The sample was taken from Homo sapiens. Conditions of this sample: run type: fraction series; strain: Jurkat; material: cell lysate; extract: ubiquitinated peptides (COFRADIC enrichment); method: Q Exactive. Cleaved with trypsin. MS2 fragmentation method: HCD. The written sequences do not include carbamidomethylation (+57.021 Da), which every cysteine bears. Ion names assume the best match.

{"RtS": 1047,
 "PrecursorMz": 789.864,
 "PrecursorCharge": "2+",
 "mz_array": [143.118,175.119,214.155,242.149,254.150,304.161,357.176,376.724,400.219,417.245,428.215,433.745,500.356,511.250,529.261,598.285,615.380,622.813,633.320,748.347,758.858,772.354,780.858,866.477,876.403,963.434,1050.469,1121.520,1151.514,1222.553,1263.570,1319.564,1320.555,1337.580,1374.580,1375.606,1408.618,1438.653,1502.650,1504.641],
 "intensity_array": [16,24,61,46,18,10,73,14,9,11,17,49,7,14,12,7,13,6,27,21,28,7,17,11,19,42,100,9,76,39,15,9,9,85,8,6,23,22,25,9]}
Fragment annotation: 175.119 -> y1+, 304.161 -> y2+, 417.245 -> y3+, 633.320 -> y5+, 748.347 -> y6+, 876.403 -> y7+, 963.434 -> y8+, 1050.469 -> y9+, 1151.514 -> y10+, 1222.553 -> y11+, 1337.580 -> y12+, 1408.618 -> y13+, 242.149 -> b2+, 357.176 -> b3+, 428.215 -> b4+, 529.261 -> b5+, 400.219 -> y3-NH3+, 1319.564 -> y12-H2O+, 1320.555 -> y12-NH3+, 511.250 -> b5-H2O+, 598.285 -> b6-H2O+, 143.118 -> a1+, 214.155 -> a2+, 780.858 -> precursor-H2O++
Best candidate: [Acetyl]-KADATSSQDSELER
Estimated probability: 98%
Other candidates: nothing close
Bond coverage: 12 of 13
Species: Homo sapiens